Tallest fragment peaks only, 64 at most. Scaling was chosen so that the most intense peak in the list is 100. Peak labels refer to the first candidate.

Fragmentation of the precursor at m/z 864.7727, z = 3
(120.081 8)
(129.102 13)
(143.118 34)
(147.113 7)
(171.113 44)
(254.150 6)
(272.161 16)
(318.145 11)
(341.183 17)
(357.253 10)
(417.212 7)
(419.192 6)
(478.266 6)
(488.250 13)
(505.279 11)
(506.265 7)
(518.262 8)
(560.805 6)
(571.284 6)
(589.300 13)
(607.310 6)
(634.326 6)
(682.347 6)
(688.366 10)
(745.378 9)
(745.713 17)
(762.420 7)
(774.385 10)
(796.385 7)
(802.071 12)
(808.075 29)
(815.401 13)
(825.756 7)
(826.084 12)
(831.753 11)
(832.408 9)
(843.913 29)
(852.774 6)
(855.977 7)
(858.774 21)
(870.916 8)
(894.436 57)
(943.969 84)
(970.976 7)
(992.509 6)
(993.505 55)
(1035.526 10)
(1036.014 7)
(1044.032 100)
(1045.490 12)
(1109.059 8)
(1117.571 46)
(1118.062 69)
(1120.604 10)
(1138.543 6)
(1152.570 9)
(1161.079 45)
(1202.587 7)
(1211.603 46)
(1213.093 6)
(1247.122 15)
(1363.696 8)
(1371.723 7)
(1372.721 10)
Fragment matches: y1 at 147.113, y4 at 505.279, y5 at 634.326, y6 at 762.420, y8 at 992.509, y9 at 1120.604, y9++ at 560.805, y12 at 1363.696, y12++ at 682.347, y14++ at 815.401, y15++ at 843.913, y16++ at 894.436, y17++ at 943.969, y18++ at 993.505, y19++ at 1044.032, y20++ at 1117.571, y21++ at 1161.079, y21+++ at 774.385, y22++ at 1211.603, y22+++ at 808.075, y23++ at 1247.122, y23+++ at 831.753, b2 at 171.113, b3 at 272.161, b5 at 506.265, b6 at 607.310, y1-H2O at 129.102, y20-NH3++ at 1109.059, y21-NH3++ at 1152.570, y22-H2O++ at 1202.587, b3-H2O at 254.150, b4-H2O at 341.183, b5-H2O at 488.250, b6-H2O at 589.300, b7-H2O at 688.366, b20-NH3++ at 1036.014, a2 at 143.118, a5 at 478.266, precursor-H2O+++ at 858.774, imm. F at 120.081
Possible peptides:
1. VATSFTVVTGHEAGDKTEKEMQVK 99%
Formula: C111H182N30O39S
Calculated mass: 2591.2901 Da
Source protein: uroporphyrinogen-III C-methyltransferase (cobA, Q6LYM4)
Residues: 134-157
Organism: Methanococcus maripaludis
Precursor neutral mass: 2591.296 Da

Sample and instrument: Organisms in this study: Nitratidesulfovibrio vulgaris str. Hildenborough and Methanococcus maripaludis S2. Experimental condition: treatment: monoculture; material: whole cells; medium: CCMA medium, anaerobic, 37 °C; time: stationary phase. Proteins were proteolysed with trypsin. The mass spectrometer used was Orbitrap Exploris 480, with HCD as the fragmentation method.